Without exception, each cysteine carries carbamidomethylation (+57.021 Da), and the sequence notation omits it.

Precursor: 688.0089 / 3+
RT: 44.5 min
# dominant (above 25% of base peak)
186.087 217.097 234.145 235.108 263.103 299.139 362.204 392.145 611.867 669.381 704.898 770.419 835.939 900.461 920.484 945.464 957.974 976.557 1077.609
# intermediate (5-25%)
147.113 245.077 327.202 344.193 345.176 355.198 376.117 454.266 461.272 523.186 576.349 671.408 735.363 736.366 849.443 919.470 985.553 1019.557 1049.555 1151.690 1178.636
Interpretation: FDEMMADAPNRLPLVQSK, 0.99
Chemical formula: C89H144N24O28S2
Calculated monoisotopic mass: 2061.0023 Da
Error: +1.2 ppm
Bonds covered: 13 of 17
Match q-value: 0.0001
Protein: Small ribosomal subunit protein bS1B (rps1b, P74142)
Location: 275-292
Measured neutral mass: 2061.005 Da
Order not shown by the fragments: P9-L12, P13-L14
Peaks accounted for: 147.113 = y1 +K, 234.145 = y2 +S, 362.204 = y3 +Q, 461.272 = y4 +V, 671.408 = y6 +PL, 1151.690 = y10, 576.349 = y10²⁺, 611.867 = y11²⁺ +A, 669.381 = y12²⁺ +D, 704.898 = y13²⁺ +A, 770.419 = y14²⁺ +M, 835.939 = y15²⁺ +M, 900.461 = y16²⁺ +E, 957.974 = y17²⁺ +D, 263.103 = b2 +FD, 392.145 = b3 +E, 523.186 = b4 +M, 344.193 = y3-H2O, 345.176 = y3-NH3, 327.202 = y6-H2O²⁺, 235.108 = a2, 245.077 = int DE, 376.117 = int DEM

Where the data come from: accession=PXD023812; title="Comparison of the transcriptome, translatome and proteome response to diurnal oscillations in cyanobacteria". Sample organism: Synechocystis sp. PCC 6803 substr. GT-I. Sample conditions: strain: PCC 6803 substrain GT-I; material: cells; medium: BG-11; setting: turbidostat photobioreactor, artificial day-night light regime, 7% CO2. Cleaved with trypsin. Fragmentation: HCD; instrument: Q Exactive HF.